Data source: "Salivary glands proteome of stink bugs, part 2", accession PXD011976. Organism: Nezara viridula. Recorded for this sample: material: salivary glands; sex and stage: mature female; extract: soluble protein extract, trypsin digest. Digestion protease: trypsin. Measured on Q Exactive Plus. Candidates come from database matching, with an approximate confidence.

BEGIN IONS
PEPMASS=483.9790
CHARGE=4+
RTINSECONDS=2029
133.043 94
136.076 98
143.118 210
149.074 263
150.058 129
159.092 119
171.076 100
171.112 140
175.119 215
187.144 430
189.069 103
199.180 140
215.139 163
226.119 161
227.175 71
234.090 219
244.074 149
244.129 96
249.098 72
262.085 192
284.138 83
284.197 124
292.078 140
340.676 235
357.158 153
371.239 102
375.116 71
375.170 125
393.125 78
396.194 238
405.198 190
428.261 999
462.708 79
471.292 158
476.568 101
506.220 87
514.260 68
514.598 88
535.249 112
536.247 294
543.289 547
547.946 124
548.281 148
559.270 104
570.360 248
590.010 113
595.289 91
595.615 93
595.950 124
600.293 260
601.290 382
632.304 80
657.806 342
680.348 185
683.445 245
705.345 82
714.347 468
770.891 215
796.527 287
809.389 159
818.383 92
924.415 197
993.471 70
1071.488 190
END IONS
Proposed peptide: MC[+57.0215]TLLDKFDEHDGPVR (confidence 0.99)
Modifications: carbamidomethylation on C2; Elemental formula: C82H129N23O27S2; Theoretical neutral mass: 1931.8870 Da; Precursor mass error: -0.0 ppm; Taxon: Nezara viridula; Order taken from the database: P14-V15
Ion assignments: imm(C(cam)) 133.043 | y1 175.119 | int. TL-CO 187.144 | int. LL-CO 199.180 | int. TL 215.139 | int. LL 227.175 | int. C[+57.0215]T-CO 234.090 | int. C[+57.0215]T-H2O 244.074 | int. DK 244.129 | int. C[+57.0215]T 262.085 | b2 292.078 | y6++ 340.676 | int. C[+57.0215]TL-H2O 357.158 | y3 371.239 | b3-H2O 375.116 | int. C[+57.0215]TL 375.170 | b3 393.125 | y7-H2O++ 396.194 | y7++ 405.198 | y4 428.261 | y8++ 462.708 | y12+++ 476.568 | int. DKFD 506.220 | y13+++ 514.260 | y13+++ M+1 514.598 | y9++ 536.247 | y5 543.289 | y14+++ 547.946 | y14+++ M+1 548.281 | y10++ 600.293 | y15+++ 601.290 | y11++ 657.806 | y6 680.348 | y12-H2O++ 705.345 | y12++ 714.347 | y13++ 770.891 | y7 809.389 | y8 924.415 | y9 1071.488
Probably co-isolated: AVILVGGPLK (2+), giving b2 171.112 | b3 284.197 | y5 471.292 | y6 570.360 | y7 683.445 | y8 796.527